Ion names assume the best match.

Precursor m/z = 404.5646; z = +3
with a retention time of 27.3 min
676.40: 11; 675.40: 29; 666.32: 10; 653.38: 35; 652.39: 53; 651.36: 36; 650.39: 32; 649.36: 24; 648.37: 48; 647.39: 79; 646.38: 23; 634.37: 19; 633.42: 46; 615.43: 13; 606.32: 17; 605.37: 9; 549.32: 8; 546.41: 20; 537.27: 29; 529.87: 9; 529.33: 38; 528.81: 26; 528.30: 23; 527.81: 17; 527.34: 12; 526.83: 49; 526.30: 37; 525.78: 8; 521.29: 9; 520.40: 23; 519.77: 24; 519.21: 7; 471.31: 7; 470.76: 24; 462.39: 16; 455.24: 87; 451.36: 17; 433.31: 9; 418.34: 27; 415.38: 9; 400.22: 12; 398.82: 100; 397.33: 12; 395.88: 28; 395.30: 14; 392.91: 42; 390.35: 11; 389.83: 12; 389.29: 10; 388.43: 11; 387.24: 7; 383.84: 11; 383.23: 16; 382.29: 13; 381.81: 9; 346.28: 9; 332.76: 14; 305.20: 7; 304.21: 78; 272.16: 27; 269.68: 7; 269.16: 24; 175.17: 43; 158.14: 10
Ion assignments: 175.17 y1; 272.16 y2; 400.22 y3; 537.27 y4; 269.16 y4²⁺; 666.32 y5; 418.34 b1; 546.41 b2; 675.40 b3; 470.76 b5²⁺; 519.21 b6²⁺; 383.23 y3-NH3; 529.33 b2-NH3; 390.35 a1; 647.39 a3; 398.82 precursor-H2O³⁺; 676.40 b3+i
Possible identities:
1) (tmtpro)-IQEHQPR (very strong)
Mods: a TMTpro tag on the N-terminus
Calculated mass: 1210.6743 Da
Matched intensity: 33%
Protein's organism: Homo sapiens

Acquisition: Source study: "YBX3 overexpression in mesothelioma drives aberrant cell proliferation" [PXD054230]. In terms of species, the sample is from Homo sapiens. Sample details: material: cultured cells; mixed conditions: mesothelioma patient-derived cell lines 7T, 8T, 13T and healthy primary control cells. The proteins had been digested by trypsin. Fragment spectra were generated by CID and measured on Orbitrap Fusion Lumos. The fragment scans are low resolution (about ±0.5 m/z).